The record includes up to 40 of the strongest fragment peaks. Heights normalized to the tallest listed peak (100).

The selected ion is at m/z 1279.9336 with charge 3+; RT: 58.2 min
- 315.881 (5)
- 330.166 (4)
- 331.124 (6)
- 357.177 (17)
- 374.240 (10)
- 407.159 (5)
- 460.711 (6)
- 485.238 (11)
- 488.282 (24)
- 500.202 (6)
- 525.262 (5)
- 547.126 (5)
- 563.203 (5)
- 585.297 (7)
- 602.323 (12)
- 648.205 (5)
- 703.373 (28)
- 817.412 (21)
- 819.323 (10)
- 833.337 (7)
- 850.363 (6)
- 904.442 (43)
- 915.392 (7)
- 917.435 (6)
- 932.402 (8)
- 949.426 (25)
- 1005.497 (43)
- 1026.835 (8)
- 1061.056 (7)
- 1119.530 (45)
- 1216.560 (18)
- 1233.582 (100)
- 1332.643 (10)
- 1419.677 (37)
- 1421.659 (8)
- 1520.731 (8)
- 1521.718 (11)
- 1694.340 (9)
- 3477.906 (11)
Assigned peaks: 374.240: y3; 488.282: y4; 602.323: y5; 703.373: y6; 817.412: y7; 904.442: y8; 1005.497: y9; 1119.530: y10; 1233.582: y11; 1332.643: y12; 1419.677: y13; 1520.731: y14; 357.177: b3; 850.363: b7; 949.426: b8; 585.297: y5-NH3; 1216.560: y11-NH3; 833.337: b7-NH3; 932.402: b8-NH3; 331.124: internal SEN; 407.159: internal QDY
Best match: LQDYSENVLIAADNLNSNNNDTSVNNTSNTNNNLK
Probability: 90%
Molecular formula: C155H249N49O65; Theoretical neutral mass: 3836.7685 Da; Error: +2.7 ppm; Intensity explained: 79%; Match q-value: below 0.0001; Residues whose order the peaks leave open: L1-D3, Y4-N7, L9-D21, N33-K35

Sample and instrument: Derived from Schistosoma mansoni. Sample conditions: material: esophageal fragment; time: adult, 45 days after mouse infection. Proteins were digested with trypsin.